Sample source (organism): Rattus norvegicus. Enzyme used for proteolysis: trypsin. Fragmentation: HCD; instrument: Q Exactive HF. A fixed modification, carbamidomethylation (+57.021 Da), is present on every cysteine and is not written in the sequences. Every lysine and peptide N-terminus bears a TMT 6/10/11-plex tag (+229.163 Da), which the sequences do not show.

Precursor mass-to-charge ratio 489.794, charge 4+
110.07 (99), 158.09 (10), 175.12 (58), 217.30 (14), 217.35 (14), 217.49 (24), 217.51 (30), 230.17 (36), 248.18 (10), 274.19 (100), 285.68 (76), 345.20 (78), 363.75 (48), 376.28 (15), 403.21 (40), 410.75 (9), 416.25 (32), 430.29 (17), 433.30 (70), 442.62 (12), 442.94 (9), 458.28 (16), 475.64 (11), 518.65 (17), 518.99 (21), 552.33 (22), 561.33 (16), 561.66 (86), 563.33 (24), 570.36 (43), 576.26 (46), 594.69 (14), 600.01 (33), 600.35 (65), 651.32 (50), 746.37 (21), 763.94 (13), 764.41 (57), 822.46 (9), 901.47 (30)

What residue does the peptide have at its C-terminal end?
R, arginine.

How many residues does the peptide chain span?
The peptide has 10 residues.

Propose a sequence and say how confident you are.
EKDKHVEEVR
ID confidence: 95%

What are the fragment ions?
[(274.19, "y2"), (110.07, "immonium H"), (561.66, "b8^3"), (175.12, "y1"), (230.17, "cleaved tag"), (416.25, "b3^2"), (563.33, "y7^2"), (518.99, "b7^3 M+1"), (518.65, "b7^3"), (594.69, "b9^3"), (442.62, "b5^3"), (475.64, "b6^3"), (158.09, "y1-NH3")]